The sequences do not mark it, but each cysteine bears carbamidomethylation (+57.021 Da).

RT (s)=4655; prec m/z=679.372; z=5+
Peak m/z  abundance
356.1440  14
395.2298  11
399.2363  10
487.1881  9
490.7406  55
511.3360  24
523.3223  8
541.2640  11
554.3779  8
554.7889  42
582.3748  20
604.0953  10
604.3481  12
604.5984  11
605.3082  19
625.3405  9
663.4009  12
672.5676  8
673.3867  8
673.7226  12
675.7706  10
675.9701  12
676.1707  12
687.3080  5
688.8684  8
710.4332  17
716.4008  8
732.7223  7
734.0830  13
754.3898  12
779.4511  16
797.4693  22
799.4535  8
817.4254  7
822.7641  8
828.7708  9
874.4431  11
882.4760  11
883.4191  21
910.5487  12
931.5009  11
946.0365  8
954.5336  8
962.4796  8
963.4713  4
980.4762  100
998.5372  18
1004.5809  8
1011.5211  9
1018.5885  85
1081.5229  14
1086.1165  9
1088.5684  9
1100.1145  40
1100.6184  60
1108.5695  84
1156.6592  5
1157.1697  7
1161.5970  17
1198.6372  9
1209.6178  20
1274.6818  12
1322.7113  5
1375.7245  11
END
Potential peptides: {"LRLQAQSLSTVGPRLASEYLTPEEMVTFKK": 0.90}
Modified residues: none
Theoretical neutral mass: 3391.8174 Da
Explained intensity: 38%
Source protein: U4/U6.U5 tri-snRNP-associated protein 1 (SART1, O43290)
Position in protein: 372-401
Protein's organism: Homo sapiens
Neutral mass: 3391.824 Da
Stretches of unproven order: L1-Q4, T10-V11, G12-E18, E24-V26, T27-K30
Annotated peaks: 356.14 (internal PEE), 399.24 (b7²⁺), 487.19 (internal PEEM), 511.34 (b4), 523.32 (y4), 554.38 (a5), 554.79 (y9²⁺), 582.37 (b5), 605.31 (y10²⁺), 675.77 (p-H2O⁵⁺), 675.97 (p-NH3⁵⁺), 676.17 (p-NH3⁵⁺ iso1), 687.31 (internal PEEMVT), 710.43 (b6), 732.72 (y19³⁺), 779.45 (b7-H2O), 797.47 (b7), 882.48 (y7), 910.55 (b8), 946.04 (b18-NH3²⁺), 954.53 (b18²⁺), 1011.52 (y8), 1108.57 (y9), 1198.64 (y21²⁺), 1209.62 (y10), 1322.71 (y11)

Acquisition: Sample organism: Homo sapiens. Proteolytic enzyme: trypsin. Which fragmentation method? HCD.